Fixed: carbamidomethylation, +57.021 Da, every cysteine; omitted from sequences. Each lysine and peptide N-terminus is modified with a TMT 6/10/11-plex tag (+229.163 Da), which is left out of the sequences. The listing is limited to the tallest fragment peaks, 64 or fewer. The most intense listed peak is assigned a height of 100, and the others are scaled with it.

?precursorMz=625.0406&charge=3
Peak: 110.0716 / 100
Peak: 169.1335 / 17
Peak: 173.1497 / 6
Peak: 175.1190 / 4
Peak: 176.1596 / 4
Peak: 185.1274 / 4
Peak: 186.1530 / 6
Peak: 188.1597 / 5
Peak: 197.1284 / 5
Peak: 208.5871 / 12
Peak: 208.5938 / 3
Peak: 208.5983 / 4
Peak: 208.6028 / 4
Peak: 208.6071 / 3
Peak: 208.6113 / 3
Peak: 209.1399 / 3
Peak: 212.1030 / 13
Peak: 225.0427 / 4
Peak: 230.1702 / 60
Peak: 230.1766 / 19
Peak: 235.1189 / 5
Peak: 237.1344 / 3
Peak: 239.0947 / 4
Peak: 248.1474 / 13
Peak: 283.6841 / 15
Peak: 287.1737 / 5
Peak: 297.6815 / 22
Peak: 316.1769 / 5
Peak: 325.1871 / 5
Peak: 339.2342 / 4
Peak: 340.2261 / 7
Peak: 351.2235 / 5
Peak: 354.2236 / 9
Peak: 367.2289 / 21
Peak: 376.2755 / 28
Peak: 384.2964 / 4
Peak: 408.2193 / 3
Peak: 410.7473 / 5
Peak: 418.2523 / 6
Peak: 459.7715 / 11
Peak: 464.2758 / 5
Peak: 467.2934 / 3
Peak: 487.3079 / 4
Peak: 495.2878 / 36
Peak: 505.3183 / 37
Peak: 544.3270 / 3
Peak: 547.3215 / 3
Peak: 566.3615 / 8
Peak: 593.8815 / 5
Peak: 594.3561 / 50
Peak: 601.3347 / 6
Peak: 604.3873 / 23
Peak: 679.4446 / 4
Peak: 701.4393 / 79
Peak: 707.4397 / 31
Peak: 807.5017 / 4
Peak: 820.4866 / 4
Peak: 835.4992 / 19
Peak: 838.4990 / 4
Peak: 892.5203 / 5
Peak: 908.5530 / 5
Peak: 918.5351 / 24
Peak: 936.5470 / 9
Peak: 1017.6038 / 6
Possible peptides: {"HQVIQTVHPVEK": "very strong, 99%"}
Elemental formula: C79[13C]8H143N21[15N]2O22; Precursor error: +0.7 ppm; Cleavages seen: 11 of 11; Protein: Activity-dependent neuroprotector homeobox protein (ADNP, Q9H2P0); Organism: Homo sapiens; Neutral mass: 1872.100 Da; Residues the ladder does not order: none
Peaks accounted for:
ion	m/z
immonium H	110.0716
int(PV-CO)	169.1335
int(PV)	197.1284
int(VH-CO)	209.1399
whole tag	230.1702
int(HP)	235.1189
int(VH)	237.1344
b2 2+	248.1474
b3 2+	297.6815
a1	339.2342
y4 2+	351.2235
b4 2+	354.2236
b1	367.2289
y1	376.2755
y5-H2O 2+	410.7473
b5 2+	418.2523
b6-H2O 2+	459.7715
a2	467.2934
y2-H2O	487.3079
b2	495.2878
y2	505.3183
a3	566.3615
b3	594.3561
y3	604.3873
a4	679.4446
y4	701.4393
b4	707.4397
a5	807.5017
y5-H2O	820.4866
b5	835.4992
y5	838.4990
a6	908.5530
b6-H2O	918.5351
b6	936.5470
b7-H2O	1017.6038

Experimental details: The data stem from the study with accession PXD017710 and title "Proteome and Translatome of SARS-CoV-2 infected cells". Taxonomy: Homo sapiens. Sample details: run type: fraction series; material: cells; fraction: 7. Protein cleavage by trypsin. Fragment spectra were generated by HCD and measured on Q Exactive HF.